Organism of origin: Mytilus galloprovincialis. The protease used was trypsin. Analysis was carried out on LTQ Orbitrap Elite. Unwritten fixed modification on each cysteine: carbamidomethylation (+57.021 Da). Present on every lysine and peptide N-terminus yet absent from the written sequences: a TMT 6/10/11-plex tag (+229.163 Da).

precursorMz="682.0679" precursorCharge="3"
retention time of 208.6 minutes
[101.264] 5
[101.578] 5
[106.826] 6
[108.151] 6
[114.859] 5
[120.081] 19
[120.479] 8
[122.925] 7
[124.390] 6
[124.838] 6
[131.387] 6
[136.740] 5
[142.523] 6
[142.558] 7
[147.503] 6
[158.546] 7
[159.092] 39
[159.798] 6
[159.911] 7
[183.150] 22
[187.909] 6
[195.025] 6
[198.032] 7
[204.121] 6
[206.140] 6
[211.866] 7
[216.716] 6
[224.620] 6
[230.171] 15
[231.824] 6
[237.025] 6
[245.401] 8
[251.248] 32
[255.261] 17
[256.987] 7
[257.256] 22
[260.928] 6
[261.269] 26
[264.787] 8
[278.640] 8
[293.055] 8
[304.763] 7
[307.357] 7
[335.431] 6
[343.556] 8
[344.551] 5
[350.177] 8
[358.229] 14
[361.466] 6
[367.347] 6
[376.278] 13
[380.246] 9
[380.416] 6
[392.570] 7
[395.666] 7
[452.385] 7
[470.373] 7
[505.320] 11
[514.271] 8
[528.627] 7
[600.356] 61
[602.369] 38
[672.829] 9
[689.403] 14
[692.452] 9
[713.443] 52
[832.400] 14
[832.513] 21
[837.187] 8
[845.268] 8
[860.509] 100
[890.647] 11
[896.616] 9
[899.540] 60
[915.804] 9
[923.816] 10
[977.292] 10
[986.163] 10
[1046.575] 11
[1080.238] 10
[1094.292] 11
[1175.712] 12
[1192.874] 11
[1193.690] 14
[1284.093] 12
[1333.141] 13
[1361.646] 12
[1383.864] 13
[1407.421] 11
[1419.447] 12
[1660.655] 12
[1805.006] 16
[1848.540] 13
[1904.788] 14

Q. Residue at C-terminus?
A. That is lysine (K).

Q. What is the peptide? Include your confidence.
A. QLEIFWVPLSPEK
Estimated confidence: almost certain
Lower-ranked matches: none

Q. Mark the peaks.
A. 376.278 [y1], 505.320 [y2], 602.369 [y3], 689.403 [y4], 899.540 [y6], 358.229 [b1], 600.356 [b3], 713.443 [b4], 860.509 [b5], 1046.575 [b6], 832.513 [a5], 120.081 [imm F], 159.092 [imm W], 230.171 [intact tag]

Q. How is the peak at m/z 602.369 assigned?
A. The peak at m/z 602.369 is the ion y3, which here means the last 3 residues (PEK), charge 1+.

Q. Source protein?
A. Ubiquitin carboxyl-terminal hydrolase (MGAL_10B046550, A0A8B6DHW2), residues 294 to 306.

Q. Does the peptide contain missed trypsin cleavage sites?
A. No, none.